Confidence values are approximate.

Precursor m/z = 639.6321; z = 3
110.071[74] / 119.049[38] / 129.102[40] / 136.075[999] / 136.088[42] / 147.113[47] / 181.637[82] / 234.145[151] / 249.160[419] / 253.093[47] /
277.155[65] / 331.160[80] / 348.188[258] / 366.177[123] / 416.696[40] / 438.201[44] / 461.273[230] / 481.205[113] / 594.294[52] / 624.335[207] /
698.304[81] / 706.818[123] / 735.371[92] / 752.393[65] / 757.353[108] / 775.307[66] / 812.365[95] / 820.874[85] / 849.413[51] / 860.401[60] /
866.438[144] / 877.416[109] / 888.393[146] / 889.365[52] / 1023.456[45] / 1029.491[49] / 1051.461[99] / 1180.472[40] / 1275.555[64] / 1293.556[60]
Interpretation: YLDLHDMYNQYINSK - very strong
Modified residues: none
Share of listed intensity explained: 89%
Cleavages seen: 12 of 14
Measured neutral mass: 1915.874 Da
Peak identities:
136.08 imm. Y
249.16 a2
348.19 y3
461.27 y4
624.34 y5
234.15 y2
888.39 b7
866.44 y7
366.18 int DLH
706.82 y11(2+)
481.21 int DLHD
877.42 y14(2+)
757.35 b6
1051.46 b8
812.37 y13-NH3(2+)
735.37 y6-NH3
820.87 y13(2+)
698.30 y11-NH3(2+)
331.16 y3-NH3
110.07 imm. H
277.16 b2
752.39 y6
1293.56 b10
860.40 a7
849.41 y7-NH3
1029.49 y8
147.11 y1
253.09 int HD
1023.46 a8
129.10 y1-H2O

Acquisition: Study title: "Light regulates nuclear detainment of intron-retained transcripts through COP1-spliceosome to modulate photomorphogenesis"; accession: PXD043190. Species sampled: Arabidopsis thaliana. Experimental condition: genotype: DCS3 overexpression (HA tag); treatment: immunoprecipitation bait DCS3 (HA tag). Proteolysis was carried out with trypsin. How were the spectra acquired? On Orbitrap Fusion, using HCD.